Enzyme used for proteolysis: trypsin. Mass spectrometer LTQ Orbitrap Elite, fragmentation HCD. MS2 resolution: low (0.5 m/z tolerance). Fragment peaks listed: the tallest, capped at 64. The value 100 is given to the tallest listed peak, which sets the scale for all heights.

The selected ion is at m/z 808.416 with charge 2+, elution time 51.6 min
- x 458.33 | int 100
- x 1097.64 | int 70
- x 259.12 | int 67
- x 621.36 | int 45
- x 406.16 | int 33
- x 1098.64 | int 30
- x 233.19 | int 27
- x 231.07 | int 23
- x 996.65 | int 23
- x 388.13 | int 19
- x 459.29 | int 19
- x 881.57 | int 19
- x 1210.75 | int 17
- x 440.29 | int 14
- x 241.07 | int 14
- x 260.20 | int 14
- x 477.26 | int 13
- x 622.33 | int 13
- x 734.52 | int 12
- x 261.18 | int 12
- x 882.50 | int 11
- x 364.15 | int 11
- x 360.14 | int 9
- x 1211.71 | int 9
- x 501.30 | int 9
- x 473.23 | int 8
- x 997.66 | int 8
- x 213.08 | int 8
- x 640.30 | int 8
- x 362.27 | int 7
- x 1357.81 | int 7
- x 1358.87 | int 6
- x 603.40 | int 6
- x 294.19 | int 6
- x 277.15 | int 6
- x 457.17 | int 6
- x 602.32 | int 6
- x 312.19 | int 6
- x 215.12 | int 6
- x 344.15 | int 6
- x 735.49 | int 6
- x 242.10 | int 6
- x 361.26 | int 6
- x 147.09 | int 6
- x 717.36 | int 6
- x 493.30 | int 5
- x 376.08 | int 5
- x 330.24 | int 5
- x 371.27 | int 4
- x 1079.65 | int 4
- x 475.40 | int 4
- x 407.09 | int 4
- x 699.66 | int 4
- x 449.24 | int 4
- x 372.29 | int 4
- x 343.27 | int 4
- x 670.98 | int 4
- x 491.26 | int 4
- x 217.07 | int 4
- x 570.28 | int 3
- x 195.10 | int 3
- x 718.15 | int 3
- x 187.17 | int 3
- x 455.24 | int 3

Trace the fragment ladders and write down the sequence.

The precursor, m/z 808.416 with charge state 2+, has neutral mass 1614.817 Da.

Here is the y series, read from the C-terminus and starting from water plus a proton (19.018):
y1 147.09: +128.07 = K/Q
y2 260.20: +113.11 = L/I
y3 361.26: +101.06 = T
y4 458.33: +97.07 = P
y5 621.36: +163.03 = Y
y6 734.52: +113.16 = L/I
y7 881.57: +147.05 = F
y8 996.65: +115.08 = D
y9 1097.64: +100.99 = T
y10 1210.75: +113.11 = L/I
y11 1357.81: +147.06 = F
Whole peptide (MH+) minus the last y ion: 258.01 = maybe E + E

The b series goes from the N-terminus, and its starting value is a proton (1.007):
b2 259.12: +258.11 = maybe E + E
b3 406.16: +147.04 = F

Sequence with mass gaps: (258.11 Da)FLTDFLYPTL(K/Q). I and L are not distinguished.

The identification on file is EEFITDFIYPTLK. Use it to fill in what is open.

EE accounts for the 258.11 gap (calc. 258.085).
Calculated mass 1614.818 Da; observed 1614.817 Da.

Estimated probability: 99%
Ion assignments:
| m/z | ion |
|---|---|
| 147.09 | y1 |
| 231.07 | a2 |
| 241.07 | b2-H2O |
| 259.12 | b2 |
| 260.20 | y2 |
| 343.27 | y3-H2O |
| 361.26 | y3 |
| 388.13 | b3-H2O |
| 406.16 | b3 |
| 407.09 | b3+i |
| 440.29 | y4-H2O |
| 458.33 | y4 |
| 459.29 | y4+i |
| 491.26 | a4 |
| 501.30 | b4-H2O |
| 602.32 | b5-H2O |
| 603.40 | y5-H2O |
| 621.36 | y5 |
| 622.33 | y5+i |
| 717.36 | b6-H2O |
| 734.52 | y6 |
| 881.57 | y7 |
| 996.65 | y8 |
| 997.66 | y8+i |
| 1079.65 | y9-H2O |
| 1097.64 | y9 |
| 1098.64 | y9+i |
| 1210.75 | y10 |
| 1211.71 | y10+i |
| 1357.81 | y11 |
| 1358.87 | y11+i |